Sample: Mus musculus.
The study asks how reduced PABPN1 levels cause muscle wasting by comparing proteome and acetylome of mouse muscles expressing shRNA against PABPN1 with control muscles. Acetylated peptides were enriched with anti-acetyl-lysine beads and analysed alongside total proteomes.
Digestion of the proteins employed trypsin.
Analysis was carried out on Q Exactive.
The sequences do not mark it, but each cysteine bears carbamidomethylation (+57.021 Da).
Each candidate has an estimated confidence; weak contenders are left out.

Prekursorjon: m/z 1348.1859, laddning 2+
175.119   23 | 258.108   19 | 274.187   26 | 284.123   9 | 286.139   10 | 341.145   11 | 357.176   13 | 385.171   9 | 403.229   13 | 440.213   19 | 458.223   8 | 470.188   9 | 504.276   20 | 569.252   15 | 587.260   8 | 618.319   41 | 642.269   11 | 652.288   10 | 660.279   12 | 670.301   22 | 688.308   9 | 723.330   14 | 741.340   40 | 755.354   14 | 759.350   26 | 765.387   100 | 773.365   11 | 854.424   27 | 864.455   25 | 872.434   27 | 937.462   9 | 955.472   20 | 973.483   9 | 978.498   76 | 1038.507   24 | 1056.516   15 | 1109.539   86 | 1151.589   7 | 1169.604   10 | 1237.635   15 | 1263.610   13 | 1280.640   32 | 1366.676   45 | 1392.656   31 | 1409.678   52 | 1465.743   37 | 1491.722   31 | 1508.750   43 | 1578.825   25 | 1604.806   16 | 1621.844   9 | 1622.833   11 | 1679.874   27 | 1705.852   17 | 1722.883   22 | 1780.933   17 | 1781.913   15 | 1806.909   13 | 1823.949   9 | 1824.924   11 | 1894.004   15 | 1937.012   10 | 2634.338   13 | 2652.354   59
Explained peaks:
175.119	y1
258.108	internal-GEA
274.187	y2
286.139	b3
357.176	b4
403.229	y3
440.213	b5-H2O
458.223	b5
504.276	y4
569.252	b6-H2O
587.260	b6
618.319	y5
670.301	b7-H2O
688.308	b7
741.340	b8-H2O
759.350	b8
765.387	y6
854.424	b9-H2O
864.455	y7
872.434	b9
955.472	b10-H2O
973.483	b10
978.498	y8
1056.516	b11-H2O
1109.539	y9
1169.604	b12-H2O
1263.610	y10-NH3
1280.640	y10
1392.656	y11-NH3
1409.678	y11
1491.722	y12-NH3
1508.750	y12
1604.806	y13-NH3
1621.844	y13
1622.833	y13 13C
1705.852	y14-NH3
1722.883	y14
1806.909	y15-NH3
1937.012	y16
Possible sequences:
1. VGEATETALTTLVEK[Carbamyl]MNVFNTEVR - 0.90
Modifications: carbamylation on K15 | Molecular formula: C115H191N31O41S | Calculated mass: 2694.3534 Da | Precursor error: +1.4 ppm | Matched intensity: 70% | Bonds covered: 21 of 23 | Protein: Sarcoplasmic/endoplasmic reticulum calcium ATPase 1 (Atp2a1, Q8R429) | Location: 437-460 | Organism: Mus musculus | Observed mass: 2694.357 Da